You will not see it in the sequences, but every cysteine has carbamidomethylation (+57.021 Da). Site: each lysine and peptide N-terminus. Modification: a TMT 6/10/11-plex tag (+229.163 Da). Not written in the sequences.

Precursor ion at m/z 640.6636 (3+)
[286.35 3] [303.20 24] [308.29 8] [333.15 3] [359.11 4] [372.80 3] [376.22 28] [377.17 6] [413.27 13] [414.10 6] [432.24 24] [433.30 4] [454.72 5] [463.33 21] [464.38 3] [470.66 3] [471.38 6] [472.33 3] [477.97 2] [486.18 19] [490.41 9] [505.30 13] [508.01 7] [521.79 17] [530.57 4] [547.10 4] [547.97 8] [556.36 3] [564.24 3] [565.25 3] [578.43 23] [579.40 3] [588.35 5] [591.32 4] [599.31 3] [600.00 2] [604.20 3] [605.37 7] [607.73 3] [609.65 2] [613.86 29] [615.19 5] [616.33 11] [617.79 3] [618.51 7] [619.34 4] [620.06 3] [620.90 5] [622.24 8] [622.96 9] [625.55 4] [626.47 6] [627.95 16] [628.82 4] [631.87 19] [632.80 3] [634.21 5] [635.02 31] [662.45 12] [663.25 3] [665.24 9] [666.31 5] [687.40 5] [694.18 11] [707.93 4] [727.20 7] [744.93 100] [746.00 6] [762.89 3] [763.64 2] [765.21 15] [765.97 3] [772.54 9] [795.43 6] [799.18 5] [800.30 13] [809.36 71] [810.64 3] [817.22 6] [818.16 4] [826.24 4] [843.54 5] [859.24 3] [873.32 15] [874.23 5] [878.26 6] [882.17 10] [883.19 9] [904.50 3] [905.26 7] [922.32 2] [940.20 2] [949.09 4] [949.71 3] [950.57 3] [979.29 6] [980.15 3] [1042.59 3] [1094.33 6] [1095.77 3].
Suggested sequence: NRDEVQALAFDEQR
Posterior probability: 0.99
Other candidates: none
Modified residues: only the fixed ones | Chemical formula: C78[13C]4H131N24[15N]O28 | Theoretical neutral mass: 1918.9700 Da | Share of listed intensity explained: 46% | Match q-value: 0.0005 | Source protein: Complement C1q tumor necrosis factor-related protein 4 (C1qtnf4, Q8R066) | Location: 96-109 | Protein's organism: Mus musculus | Precursor neutral mass: 1918.969 Da
Marked peaks:
m/z 303.20: y2
m/z 432.24: y3
m/z 433.30: y3 isotope
m/z 486.18: b6^2
m/z 521.79: b7^2
m/z 547.10: y4
m/z 578.43: b8^2
m/z 613.86: b9^2
m/z 635.02: precursor-18^3
m/z 694.18: y5
m/z 744.93: b11^2
m/z 765.21: y6
m/z 800.30: b12-18^2
m/z 809.36: b12^2
m/z 843.54: b5
m/z 873.32: b13^2
m/z 1042.59: b7

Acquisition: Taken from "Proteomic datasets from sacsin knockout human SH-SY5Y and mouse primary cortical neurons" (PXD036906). Sample species: Mus musculus. Digested with trypsin. The peptide ions were fragmented by CID. Fragment masses are of low resolution, good to about 0.5 m/z.